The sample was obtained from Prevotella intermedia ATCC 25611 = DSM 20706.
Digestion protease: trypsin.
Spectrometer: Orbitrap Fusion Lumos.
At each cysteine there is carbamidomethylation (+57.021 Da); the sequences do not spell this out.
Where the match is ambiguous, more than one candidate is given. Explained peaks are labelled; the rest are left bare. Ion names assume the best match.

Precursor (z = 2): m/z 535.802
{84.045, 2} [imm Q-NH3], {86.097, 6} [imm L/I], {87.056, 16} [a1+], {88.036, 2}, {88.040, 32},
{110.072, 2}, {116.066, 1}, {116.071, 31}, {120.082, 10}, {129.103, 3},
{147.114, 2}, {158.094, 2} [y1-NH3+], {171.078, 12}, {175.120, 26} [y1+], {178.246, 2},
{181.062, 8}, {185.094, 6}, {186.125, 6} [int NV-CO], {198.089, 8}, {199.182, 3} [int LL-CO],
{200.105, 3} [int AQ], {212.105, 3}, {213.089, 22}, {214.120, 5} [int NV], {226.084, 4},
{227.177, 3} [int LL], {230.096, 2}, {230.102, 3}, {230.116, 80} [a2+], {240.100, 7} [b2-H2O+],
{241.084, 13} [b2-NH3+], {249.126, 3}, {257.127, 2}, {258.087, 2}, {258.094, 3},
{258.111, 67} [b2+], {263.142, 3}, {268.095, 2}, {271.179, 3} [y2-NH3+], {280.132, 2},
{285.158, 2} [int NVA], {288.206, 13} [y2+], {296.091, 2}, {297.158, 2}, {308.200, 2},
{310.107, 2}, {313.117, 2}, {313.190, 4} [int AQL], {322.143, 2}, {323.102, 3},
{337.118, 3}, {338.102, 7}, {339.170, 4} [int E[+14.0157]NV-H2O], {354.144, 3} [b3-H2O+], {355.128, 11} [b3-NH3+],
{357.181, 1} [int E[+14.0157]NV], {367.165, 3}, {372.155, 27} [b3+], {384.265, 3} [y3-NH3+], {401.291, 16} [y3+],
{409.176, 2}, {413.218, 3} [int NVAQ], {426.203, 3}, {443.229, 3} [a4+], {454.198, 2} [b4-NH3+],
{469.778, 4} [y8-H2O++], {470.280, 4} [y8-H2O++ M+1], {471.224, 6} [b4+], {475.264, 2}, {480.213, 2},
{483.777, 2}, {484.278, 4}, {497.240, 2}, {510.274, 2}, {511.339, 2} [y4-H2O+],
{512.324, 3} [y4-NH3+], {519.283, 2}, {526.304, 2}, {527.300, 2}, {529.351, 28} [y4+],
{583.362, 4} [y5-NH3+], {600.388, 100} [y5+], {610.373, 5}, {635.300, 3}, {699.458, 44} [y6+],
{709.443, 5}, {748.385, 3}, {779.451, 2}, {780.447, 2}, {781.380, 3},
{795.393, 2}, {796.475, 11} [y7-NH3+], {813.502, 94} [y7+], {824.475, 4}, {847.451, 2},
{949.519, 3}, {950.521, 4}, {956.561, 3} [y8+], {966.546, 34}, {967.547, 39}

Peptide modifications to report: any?
Yes. The peptide carries the following: methylation on E2.

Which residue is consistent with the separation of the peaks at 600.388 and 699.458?
Spacing 99.070 -> valine (V), residue mass 99.068.

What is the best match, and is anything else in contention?
  NE[+14.0157]NVAQLLR (good, 90%)

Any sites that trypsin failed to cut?
No site was missed.

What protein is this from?
Peptidase M6 (CUB97_03000, A0A2M8M7Z6), residues 228 to 236; it is shared, with other genes numbering 13.

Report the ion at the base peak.
The peak at m/z 600.388 comes from y5+, that is, the last 5 residues (AQLLR), charge 1+.

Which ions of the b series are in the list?
b2, b3 and b4.